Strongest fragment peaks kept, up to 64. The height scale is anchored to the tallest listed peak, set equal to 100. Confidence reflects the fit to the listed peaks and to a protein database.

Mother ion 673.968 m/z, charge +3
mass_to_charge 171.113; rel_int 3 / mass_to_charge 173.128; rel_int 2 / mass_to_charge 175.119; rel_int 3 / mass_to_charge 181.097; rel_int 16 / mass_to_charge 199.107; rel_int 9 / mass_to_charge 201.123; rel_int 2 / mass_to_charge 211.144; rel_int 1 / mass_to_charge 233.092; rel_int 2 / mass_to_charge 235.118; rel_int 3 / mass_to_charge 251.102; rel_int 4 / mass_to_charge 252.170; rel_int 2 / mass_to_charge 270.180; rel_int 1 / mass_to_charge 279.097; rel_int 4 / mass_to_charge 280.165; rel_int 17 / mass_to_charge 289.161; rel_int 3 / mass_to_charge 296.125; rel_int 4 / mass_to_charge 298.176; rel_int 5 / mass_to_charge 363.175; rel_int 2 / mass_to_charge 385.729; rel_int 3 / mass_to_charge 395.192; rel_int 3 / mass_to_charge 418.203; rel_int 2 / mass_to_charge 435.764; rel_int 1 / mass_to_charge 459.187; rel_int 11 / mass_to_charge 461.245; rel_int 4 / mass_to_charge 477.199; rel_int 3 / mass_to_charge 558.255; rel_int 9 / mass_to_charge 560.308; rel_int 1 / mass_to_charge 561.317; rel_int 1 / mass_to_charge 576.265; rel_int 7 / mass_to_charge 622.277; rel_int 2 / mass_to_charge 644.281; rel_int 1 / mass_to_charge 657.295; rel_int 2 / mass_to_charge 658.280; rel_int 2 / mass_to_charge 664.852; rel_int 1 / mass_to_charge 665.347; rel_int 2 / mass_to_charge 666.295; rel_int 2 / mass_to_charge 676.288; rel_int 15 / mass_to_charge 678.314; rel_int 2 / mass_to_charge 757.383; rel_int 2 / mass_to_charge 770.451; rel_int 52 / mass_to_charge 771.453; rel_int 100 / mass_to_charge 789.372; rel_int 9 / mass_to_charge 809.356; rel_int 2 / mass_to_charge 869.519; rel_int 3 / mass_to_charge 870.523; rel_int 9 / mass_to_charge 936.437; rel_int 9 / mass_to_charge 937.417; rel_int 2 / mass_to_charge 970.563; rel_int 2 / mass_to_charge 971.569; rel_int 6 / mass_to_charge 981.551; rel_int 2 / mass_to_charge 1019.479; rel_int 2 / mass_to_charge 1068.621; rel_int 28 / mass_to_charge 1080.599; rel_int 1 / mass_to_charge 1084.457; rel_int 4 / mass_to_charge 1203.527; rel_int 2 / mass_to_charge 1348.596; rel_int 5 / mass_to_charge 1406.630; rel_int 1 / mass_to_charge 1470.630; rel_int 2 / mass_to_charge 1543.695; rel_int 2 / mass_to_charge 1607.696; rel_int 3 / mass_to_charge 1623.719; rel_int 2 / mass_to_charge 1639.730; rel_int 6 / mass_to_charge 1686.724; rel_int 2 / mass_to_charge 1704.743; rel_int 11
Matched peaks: 173.13 a2, 175.12 y1, 201.12 b2, 289.16 y2, 395.19 y6++, 418.20 y3, 658.28 y5-H2O, 676.29 y5, 678.31 b6, 789.37 y6, 809.36 b7, 936.44 y7, 937.42 b8, 1019.48 y8-CH4SO, 1084.46 b9, 1406.63 y11-CH4SO, 1470.63 y11, 1543.70 y12-CH4SO, 1607.70 y12, 1686.72 y13-H2O, 1704.74 y13
Candidates:
- ISDPHQMQM[Oxidation]FLEEENR: 0.99
Modified residues: oxidation on M9; Calculated monoisotopic mass: 2018.8826 Da; From protein: Archaeal thermosome (ths5, A0A060HJE7); Residues: 264-279; Taxon: Nitrososphaera viennensis; Observed mass: 2018.882 Da; Stretches of unproven order: I1-S2

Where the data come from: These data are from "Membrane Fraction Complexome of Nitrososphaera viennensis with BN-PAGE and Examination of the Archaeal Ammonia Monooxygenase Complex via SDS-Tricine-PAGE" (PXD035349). Source organism: Nitrososphaera viennensis EN76. Digested with trypsin. The instrument was Q Exactive HF. Multiply charged fragments may be listed at their singly charged m/z, since the data were charge-deconvoluted.